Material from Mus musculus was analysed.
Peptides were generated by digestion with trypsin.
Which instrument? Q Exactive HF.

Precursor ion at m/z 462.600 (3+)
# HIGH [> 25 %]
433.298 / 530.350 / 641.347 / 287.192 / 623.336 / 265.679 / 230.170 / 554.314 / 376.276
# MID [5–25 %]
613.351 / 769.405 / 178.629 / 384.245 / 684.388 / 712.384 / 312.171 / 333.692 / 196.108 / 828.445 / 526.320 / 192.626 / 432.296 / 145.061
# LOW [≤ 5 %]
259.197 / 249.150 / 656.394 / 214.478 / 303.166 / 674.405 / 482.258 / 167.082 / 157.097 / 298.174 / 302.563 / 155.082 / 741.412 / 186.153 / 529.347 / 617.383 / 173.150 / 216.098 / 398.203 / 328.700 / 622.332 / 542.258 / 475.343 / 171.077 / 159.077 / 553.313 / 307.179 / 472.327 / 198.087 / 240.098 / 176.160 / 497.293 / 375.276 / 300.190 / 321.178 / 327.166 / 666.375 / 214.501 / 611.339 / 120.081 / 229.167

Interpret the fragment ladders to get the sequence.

The precursor ion at m/z 462.600 carries charge 3+, so its neutral mass is 1384.778 Da.

y ions: C-terminus first, starting mass water plus a proton (19.018):
y1 376.276: +357.258 = K(+229.16)
y2 433.298: +57.022 = G
y3 530.350: +97.052 = P
y4 617.383: +87.033 = S
y5 674.405: +57.022 = G
Mass difference, last y ion to MH+: 711.38 = a stretch that the mass alone does not identify

b series, read from the N-terminus, beginning at a proton (1.007):
b1 287.192: +286.185 = G with the terminal +229.16
b2 384.245: +97.053 = P
b3 497.293: +113.048 = P(+15.99)
b4 554.314: +57.021 = G
b5 641.347: +87.033 = S
b6 712.384: +71.037 = A
b7 769.405: +57.021 = G

Sequence matched: [TMT6plex]-GPP[Oxidation]GSAGSPGK[TMT6plex] (theoretical mass 1384.772 Da).

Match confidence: 0.90
Fragment annotation: 376.276 y1; 433.298 y2; 530.350 y3; 265.679 y3^2; 617.383 y4; 674.405 y5; 287.192 b1; 384.245 b2; 497.293 b3; 554.314 b4; 641.347 b5; 712.384 b6; 769.405 b7; 300.190 y4-H2O^2; 656.394 y5-H2O; 328.700 y5-H2O^2; 623.336 b5-H2O; 259.197 a1; 526.320 a4; 613.351 a5; 684.388 a6; 741.412 a7; 145.061 int GS; 155.082 int PG; 159.077 int SA; 171.077 int P[Oxidation]G; 198.087 int GSA-H2O; 216.098 int GSA; 230.170 intact tag